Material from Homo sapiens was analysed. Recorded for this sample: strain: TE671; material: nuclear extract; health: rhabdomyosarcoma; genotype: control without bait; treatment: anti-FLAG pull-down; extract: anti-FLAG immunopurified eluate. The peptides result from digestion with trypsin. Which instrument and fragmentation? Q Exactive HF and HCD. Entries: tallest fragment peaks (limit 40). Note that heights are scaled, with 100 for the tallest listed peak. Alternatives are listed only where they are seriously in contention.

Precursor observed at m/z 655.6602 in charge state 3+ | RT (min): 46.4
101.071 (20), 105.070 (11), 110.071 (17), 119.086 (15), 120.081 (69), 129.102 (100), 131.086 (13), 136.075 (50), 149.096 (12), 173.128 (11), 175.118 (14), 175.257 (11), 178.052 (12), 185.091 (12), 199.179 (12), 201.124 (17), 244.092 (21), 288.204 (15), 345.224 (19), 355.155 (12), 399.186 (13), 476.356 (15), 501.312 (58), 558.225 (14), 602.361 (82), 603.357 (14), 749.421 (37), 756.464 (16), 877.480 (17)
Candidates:
1. GSGSQSSVPSVDQFTGVGIR, probability 90%
Mods: none | Mass error: -0.6 ppm | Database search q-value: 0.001 | Protein's organism: Homo sapiens | Observed mass: 1963.959 Da
Peak annotations: 602.361 y6; 120.081 immonium F; 501.312 y5; 749.421 y7; 244.092 int. DQ; 101.071 immonium Q; 345.224 y3; 877.480 y8; 288.204 y2; 175.118 y1; 399.186 int. PSVD; 185.091 int. PS